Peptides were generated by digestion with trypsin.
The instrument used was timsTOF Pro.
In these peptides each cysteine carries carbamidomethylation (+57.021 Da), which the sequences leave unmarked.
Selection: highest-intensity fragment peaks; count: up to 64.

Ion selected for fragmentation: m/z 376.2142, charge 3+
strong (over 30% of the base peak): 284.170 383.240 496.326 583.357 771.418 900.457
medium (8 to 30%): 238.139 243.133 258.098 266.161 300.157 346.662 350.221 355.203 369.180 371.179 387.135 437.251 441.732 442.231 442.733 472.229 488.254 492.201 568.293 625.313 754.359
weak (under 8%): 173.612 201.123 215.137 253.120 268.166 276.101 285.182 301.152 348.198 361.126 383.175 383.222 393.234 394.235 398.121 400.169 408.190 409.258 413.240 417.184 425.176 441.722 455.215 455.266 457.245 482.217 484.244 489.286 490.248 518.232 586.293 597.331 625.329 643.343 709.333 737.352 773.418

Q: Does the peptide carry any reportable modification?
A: Nope.

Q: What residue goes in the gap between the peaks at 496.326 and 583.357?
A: For a gap of 87.031, the match is serine (S), with residue mass 87.032.

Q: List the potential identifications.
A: ILEGMSIVHK
Match probability: 99%

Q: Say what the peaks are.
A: {"y2": 284.170, "y3": 383.240, "y4": 496.326, "y5": 583.357, "y7": 771.418, "y8": 900.457, "b4": 413.240, "y2-H2O": 266.161, "y8-H2O 2+": 441.732, "int(SI)": 201.123, "int(LE-CO)": 215.137, "int(LE)": 243.133, "int(GMS)": 276.101, "int(LEG)": 300.157, "int(IVH)": 350.221, "int(SIVH)": 437.251}

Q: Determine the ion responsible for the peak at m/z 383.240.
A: Ion: y3. m/z: 383.240. Corresponds to the last 3 residues (VHK), charge 1+.

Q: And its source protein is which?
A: Peptidyl-prolyl cis-trans isomerase (XAT740_LOCUS11729, A0A814EQ91, Adineta ricciae), residues 158 to 167.

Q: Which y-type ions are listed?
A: y2, y3, y4, y5, y7 and y8.

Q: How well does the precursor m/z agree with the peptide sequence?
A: From the calculated m/z, 376.2145, an error of -0.7 ppm follows.